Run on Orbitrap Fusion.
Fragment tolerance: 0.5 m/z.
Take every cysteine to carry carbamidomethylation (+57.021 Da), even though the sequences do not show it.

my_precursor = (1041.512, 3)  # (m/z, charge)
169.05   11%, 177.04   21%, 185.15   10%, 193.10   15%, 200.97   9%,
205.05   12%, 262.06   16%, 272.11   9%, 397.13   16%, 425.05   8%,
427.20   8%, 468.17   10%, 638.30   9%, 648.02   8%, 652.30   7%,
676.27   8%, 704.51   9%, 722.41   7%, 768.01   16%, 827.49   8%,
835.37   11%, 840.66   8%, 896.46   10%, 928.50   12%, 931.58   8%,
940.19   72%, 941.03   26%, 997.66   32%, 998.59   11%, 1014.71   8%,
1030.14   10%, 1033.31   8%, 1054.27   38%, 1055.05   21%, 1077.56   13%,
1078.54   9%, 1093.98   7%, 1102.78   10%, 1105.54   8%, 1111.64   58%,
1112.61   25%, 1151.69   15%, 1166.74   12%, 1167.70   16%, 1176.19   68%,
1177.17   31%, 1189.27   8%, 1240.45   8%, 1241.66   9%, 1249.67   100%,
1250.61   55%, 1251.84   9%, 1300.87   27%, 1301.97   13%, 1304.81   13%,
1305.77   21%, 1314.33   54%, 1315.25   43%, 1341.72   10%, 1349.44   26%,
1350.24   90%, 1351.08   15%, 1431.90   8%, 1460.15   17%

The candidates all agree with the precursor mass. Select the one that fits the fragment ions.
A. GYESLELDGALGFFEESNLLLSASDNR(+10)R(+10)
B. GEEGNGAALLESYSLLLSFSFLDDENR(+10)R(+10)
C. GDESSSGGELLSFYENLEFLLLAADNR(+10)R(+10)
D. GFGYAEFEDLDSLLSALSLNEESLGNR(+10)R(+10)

The answer is D.

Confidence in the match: 99%
Peak identities: a2+ 177.04, y1+ 185.15, b2+ 205.05, b3+ 262.06, a4+ 397.13, b4+ 425.05, a5+ 468.17, y11++ 648.02, y12++ or y6-H2O+ 704.51, y6+ 722.41, y22-H2O+++ 827.49, y16++ 896.46, y17++ 940.19, y18++ 997.66, y19++ 1054.27, y9-NH3+ 1077.56, y9-NH3+ iso1 1078.54, y20-H2O++ 1102.78, y20++ 1111.64, y21++ 1176.19, y22++ 1249.67, y23++ 1314.33, y26++ 1460.15